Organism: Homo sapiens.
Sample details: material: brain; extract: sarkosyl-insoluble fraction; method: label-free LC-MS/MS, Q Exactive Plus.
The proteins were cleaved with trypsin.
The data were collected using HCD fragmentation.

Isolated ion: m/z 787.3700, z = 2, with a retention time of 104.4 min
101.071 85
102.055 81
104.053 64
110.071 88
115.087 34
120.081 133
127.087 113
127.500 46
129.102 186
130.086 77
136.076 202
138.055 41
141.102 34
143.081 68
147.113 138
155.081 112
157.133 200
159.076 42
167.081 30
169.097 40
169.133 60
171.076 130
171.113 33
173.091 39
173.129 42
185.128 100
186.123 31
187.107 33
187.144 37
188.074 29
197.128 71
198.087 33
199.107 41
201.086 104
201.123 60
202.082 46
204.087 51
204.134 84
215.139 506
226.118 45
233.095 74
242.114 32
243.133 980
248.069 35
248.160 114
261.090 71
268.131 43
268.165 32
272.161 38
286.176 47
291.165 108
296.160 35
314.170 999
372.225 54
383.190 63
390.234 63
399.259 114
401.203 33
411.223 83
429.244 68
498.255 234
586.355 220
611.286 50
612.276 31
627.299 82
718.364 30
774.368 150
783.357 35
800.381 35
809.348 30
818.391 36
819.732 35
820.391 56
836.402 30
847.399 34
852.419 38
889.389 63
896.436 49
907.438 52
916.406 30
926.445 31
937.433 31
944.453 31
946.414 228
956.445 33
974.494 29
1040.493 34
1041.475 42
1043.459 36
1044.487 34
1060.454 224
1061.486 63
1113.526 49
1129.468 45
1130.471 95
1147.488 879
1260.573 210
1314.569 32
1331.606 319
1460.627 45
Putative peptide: IEAISNGDFESYTK
Confidence: very strong
Chemical formula: C69H104N16O26; Share of listed intensity explained: 67%; Protein match: Calcium/calmodulin-dependent protein kinase type II subunit alpha (CAMK2A, Q9UQM7); Location: 358-371; Order taken from the database: I1-E2
Identified fragments: {"102.055": "imm. E", "120.081": "imm. F", "129.102": "y1-H2O", "130.086": "y1-NH3", "136.076": "imm. Y", "147.113": "y1", "157.133": "internal-AI-CO", "173.091": "internal-EA-CO", "173.129": "internal-IS-CO", "185.128": "internal-AI", "201.086": "internal-EA", "201.123": "internal-IS", "202.082": "internal-SN", "215.139": "a2", "243.133": "b2", "248.160": "y2", "272.161": "internal-AIS", "286.176": "a3", "296.160": "b3-H2O", "314.170": "b3", "401.203": "internal-EAIS", "411.223": "y3", "498.255": "y4", "627.299": "y5", "774.368": "y6", "783.357": "b8-NH3", "800.381": "b8", "889.389": "y7", "946.414": "y8", "1060.454": "y9", "1129.468": "y10-H2O", "1130.471": "y10-NH3", "1147.488": "y10", "1260.573": "y11", "1331.606": "y12"}